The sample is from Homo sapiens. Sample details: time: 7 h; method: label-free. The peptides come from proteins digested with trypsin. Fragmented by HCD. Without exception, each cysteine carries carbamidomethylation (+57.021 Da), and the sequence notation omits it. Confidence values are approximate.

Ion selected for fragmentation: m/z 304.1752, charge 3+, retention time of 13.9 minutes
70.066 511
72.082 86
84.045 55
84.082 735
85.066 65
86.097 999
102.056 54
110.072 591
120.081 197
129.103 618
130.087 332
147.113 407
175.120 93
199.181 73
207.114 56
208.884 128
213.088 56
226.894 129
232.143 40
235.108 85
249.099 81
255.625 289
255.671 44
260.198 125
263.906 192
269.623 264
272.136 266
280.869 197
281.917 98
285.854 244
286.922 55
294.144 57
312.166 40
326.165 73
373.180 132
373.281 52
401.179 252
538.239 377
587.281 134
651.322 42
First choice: RDEHLLK (prob. 99%)
Modifications: none
Molecular formula: C39H67N13O12
Monoisotopic mass: 909.5032 Da
Error: +0.6 ppm
Backbone bonds with an ion: 5 of 6
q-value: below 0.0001
Neutral mass: 909.504 Da
Ions assigned: 147.113 (y1 +K), 260.198 (y2 +L), 373.281 (y3 +L), 272.136 (b2 +RD), 401.179 (b3 +E), 538.239 (b4 +H), 269.623 (b4++), 651.322 (b5 +L), 326.165 (b5++), 129.103 (y1-H2O), 130.087 (y1-NH3), 373.180 (a3), 84.045 (imm(E-H2O)), 84.082 (imm(K-NH3)), 86.097 (imm(L/I)), 102.056 (imm(E)), 110.072 (imm(H))